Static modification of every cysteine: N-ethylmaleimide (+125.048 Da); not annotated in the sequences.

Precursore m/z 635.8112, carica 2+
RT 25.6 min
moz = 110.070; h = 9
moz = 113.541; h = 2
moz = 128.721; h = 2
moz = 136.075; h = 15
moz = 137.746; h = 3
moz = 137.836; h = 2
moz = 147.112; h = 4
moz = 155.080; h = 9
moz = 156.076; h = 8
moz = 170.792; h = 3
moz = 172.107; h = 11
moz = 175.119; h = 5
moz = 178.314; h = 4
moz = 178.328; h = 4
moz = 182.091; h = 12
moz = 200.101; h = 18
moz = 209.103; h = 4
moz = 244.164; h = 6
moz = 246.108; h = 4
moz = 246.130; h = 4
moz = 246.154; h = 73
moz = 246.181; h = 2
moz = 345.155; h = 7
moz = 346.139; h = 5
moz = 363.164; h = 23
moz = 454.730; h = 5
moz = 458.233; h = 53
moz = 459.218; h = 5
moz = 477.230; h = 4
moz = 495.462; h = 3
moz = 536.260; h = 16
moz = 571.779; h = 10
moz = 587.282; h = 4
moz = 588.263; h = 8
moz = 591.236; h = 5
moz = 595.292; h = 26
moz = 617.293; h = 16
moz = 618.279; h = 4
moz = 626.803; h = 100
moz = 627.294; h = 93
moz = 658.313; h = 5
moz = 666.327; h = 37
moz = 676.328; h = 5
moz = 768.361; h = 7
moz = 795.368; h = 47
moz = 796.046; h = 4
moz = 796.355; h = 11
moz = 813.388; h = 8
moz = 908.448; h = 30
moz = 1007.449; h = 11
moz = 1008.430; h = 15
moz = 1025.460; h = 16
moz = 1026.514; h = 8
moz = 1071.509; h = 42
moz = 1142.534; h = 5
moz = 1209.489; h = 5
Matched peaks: 175.119: y1 +R, 246.154: y2 +A, 458.233: y4 +PD, 595.292: y5 +H, 666.327: y6 +A, 795.368: y7 +E, 908.448: y8 +L, 454.730: y8 2+, 1071.509: y9 +Y, 536.260: y9 2+, 571.779: y10 2+ +A, 200.101: b2 +QA, 363.164: b3 +Y, 676.328: b6 +LEA, 813.388: b7 +H, 1025.460: b9 +PD, 182.091: b2-H2O, 345.155: b3-H2O, 346.139: b3-NH3, 459.218: b4-NH3, 587.282: b5-H2O, 588.263: b5-NH3, 658.313: b6-H2O, 796.355: b7-NH3, 1007.449: b9-H2O, 1008.430: b9-NH3, 172.107: a2, 626.803: parent-H2O 2+, 627.294: parent-NH3 2+, 209.103: int(AH), 477.230: int(AYLE), 110.070: H immonium, 136.075: Y immonium
Suggested sequence: QAYLEAHPDAR
Confidence: 99%
Mods: none | Formula: C55H83N17O18 | Precursor mass error: -1.8 ppm | Bond coverage: 9 of 10 | Observed mass: 1269.608 Da | Stretches of unproven order: P8-D9

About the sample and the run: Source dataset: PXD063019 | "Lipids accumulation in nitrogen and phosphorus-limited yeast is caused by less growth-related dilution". The study's record names Yarrowia lipolytica and Rhodotorula toruloides. Recorded for this sample: strain: IFO0880; material: cells; method: label-free data-dependent acquisition, Orbitrap Fusion Lumos. Enzymatic digestion was performed using trypsin. Fragmentation method: HCD.